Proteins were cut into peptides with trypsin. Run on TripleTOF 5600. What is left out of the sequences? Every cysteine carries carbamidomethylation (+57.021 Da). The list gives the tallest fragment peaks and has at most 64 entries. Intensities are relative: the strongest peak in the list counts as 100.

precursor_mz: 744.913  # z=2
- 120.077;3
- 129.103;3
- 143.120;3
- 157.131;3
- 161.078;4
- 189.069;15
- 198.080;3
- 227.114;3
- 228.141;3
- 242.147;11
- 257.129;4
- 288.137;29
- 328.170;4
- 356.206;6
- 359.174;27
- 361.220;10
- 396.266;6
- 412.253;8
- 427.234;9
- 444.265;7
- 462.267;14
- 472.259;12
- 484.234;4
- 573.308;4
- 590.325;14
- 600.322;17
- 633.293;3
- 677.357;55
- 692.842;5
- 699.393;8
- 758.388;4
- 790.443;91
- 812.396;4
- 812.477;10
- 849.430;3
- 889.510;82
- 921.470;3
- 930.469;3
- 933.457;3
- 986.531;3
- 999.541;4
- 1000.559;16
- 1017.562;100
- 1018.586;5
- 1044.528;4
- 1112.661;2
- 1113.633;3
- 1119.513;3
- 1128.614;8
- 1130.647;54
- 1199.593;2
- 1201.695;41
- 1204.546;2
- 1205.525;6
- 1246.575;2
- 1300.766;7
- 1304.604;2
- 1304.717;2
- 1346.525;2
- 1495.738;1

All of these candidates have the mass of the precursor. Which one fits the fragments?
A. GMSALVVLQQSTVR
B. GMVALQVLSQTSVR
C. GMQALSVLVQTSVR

B fits best. b and y ions that find a matching peak: 4 for A, 18 for B and 6 for C.

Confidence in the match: secure
Assigned peaks: 189.069 [b2], 288.137 [b3], 359.174 [b4], 361.220 [y3], 412.253 [internal VALQ], 444.265 [y4-18], 462.267 [y4], 472.259 [b5], 573.308 [y5-17], 590.325 [y5], 600.322 [b6], 677.357 [y6], 699.393 [b7], 790.443 [y7], 812.477 [b8], 889.510 [y8], 999.541 [y9-18], 1000.559 [y9-17], 1017.562 [y9], 1112.661 [y10-18], 1113.633 [y10-17], 1128.614 [b11], 1130.647 [y10], 1201.695 [y11], 1300.766 [y12]